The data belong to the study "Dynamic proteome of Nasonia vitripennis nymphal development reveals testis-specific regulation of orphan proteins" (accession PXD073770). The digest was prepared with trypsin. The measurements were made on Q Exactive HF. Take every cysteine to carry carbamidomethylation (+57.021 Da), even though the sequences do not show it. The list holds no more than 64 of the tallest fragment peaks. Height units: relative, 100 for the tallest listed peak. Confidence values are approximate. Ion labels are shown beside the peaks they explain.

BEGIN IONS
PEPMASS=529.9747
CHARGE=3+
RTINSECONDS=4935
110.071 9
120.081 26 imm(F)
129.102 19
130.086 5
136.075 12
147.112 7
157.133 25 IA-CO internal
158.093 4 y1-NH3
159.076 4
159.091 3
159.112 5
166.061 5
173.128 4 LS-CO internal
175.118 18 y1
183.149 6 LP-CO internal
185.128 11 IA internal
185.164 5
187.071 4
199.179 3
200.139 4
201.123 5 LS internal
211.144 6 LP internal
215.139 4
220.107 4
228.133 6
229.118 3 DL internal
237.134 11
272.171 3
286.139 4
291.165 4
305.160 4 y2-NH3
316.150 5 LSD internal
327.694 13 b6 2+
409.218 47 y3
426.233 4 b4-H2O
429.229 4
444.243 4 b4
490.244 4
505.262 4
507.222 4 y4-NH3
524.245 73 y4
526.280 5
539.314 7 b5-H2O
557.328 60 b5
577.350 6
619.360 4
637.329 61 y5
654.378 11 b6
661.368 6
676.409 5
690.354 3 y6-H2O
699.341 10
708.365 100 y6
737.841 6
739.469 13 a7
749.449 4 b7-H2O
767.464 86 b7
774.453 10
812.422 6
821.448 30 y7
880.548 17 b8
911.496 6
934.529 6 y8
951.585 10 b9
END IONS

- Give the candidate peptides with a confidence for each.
  KLSDLPLIAIDSFR
ID confidence: 99%